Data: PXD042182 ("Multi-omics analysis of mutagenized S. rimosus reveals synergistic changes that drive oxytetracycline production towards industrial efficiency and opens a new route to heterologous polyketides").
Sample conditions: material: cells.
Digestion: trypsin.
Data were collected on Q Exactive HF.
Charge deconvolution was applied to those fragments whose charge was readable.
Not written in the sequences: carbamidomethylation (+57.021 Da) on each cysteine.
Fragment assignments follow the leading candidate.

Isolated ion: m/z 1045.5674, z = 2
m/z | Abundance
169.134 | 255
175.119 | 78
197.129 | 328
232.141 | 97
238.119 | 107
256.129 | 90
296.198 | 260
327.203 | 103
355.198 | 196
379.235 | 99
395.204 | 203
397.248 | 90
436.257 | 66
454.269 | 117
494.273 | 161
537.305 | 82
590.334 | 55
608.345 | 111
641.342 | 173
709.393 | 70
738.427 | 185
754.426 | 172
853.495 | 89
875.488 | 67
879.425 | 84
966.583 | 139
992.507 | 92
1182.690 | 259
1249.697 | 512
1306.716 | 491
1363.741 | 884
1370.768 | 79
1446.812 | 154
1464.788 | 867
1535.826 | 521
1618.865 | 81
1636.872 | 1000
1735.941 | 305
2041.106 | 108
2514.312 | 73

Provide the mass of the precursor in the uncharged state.
Neutral mass: 2089.120 Da; formula: (m/z − 1.00728) × 2.

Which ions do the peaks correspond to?
175.119,y1 +R
232.141,y2 +G
395.204,y3 +Y
494.273,y4 +V
641.342,y5 +F
754.426,y6 +L
853.495,y7 +V
966.583,y8 +L
1249.697,y11 +PGE
1306.716,y12 +G
1363.741,y13 +G
1464.788,y14 +T
1535.826,y15 +A
1636.872,y16 +T
1735.941,y17 +V
256.129,b3 +GTP
355.198,b4 +V
454.269,b5 +V
1618.865,y16-H2O
238.119,b3-H2O
436.257,b5-H2O
537.305,b6-H2O
608.345,b7-H2O
709.393,b8-H2O
327.203,a4
169.134,int. PV-CO
197.129,int. PV
296.198,int. PVV
397.248,int. TPVV

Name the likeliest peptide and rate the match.
* GTPVVTATGGPGELVLFVYGR (secure, 99%)

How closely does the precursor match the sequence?
Computed m/z 1045.5677, giving -0.3 ppm error.

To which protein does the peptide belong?
Mycothiol-dependent maleylpyruvate isomerase metal-binding domain-containing protein (SRIMR7_30865, A0ABY3Z9X1), residues 165 to 185.

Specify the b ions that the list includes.
b3, b4 and b5.